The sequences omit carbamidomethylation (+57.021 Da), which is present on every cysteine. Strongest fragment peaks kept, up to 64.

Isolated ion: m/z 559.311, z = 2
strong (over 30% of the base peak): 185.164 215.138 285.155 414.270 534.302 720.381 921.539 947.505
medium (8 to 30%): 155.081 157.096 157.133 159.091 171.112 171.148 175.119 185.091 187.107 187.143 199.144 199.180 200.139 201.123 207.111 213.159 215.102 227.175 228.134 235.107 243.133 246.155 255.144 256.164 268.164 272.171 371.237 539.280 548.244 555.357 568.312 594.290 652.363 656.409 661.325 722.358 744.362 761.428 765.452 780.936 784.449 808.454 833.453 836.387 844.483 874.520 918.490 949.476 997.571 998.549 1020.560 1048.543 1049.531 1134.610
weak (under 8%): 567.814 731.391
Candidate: AVNIWYVPR
Probability: 0.99
Not ruled out: none found
Modifications: none
Formula: C54H80N14O12
Matched intensity: 28%
From protein: HVA22-like protein (LOC104221231, A0A1U7VRN0)
Protein positions: 113-121
Residues the ladder does not order: A1-V2
What each peak is: 159.09 -> imm(W) | 171.11 -> b(2) | 175.12 -> y(1) | 255.14 -> y(2)-NH3 | 272.17 -> y(2) | 285.16 -> b(3) | 371.24 -> y(3) | 534.30 -> y(4) | 720.38 -> y(5) | 947.51 -> y(7)

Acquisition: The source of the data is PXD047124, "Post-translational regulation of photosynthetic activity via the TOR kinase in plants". Biological source: Nicotiana benthamiana. Recorded for this sample: material: leaf; treatment: biotin labelling; extract: streptavidin enrichment of biotinylated proteins. Proteins were cut into peptides with trypsin. Spectra from Q Exactive, fragmentation method HCD.